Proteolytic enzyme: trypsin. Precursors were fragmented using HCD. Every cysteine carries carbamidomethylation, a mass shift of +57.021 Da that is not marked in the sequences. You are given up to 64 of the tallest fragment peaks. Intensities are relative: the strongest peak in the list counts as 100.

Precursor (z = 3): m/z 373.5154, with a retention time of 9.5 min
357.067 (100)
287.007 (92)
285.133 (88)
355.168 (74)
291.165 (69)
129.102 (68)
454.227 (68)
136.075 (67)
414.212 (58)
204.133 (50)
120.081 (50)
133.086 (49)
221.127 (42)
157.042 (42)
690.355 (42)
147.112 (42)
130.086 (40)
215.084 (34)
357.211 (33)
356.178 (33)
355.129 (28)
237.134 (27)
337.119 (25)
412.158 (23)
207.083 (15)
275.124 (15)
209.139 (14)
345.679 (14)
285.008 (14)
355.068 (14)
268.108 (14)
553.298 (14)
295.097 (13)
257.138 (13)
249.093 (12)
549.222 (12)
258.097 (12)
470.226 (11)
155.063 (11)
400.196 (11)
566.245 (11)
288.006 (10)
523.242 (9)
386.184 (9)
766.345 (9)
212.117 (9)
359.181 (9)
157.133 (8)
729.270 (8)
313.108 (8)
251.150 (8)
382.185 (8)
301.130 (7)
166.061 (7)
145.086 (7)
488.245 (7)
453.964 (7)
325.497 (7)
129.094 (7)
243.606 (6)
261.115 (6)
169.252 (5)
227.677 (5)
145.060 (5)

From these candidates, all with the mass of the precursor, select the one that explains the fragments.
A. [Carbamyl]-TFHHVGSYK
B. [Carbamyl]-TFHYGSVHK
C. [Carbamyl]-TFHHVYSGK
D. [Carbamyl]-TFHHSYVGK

It's C: [Carbamyl]-TFHHVYSGK. Ion matches (b and y): 8 for A, 5 for B, 10 for C and 8 for D.

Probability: 0.99
Annotation: 120.08 imm F; 129.10 y1-H2O; 130.09 y1-NH3; 136.08 imm Y; 145.06 b1; 147.11 y1; 204.13 y2; 291.17 y3; 325.50 y8+++; 345.68 y6++; 400.20 int(HVY); 414.21 y7++; 454.23 y4; 553.30 y5; 566.25 b4; 690.36 y6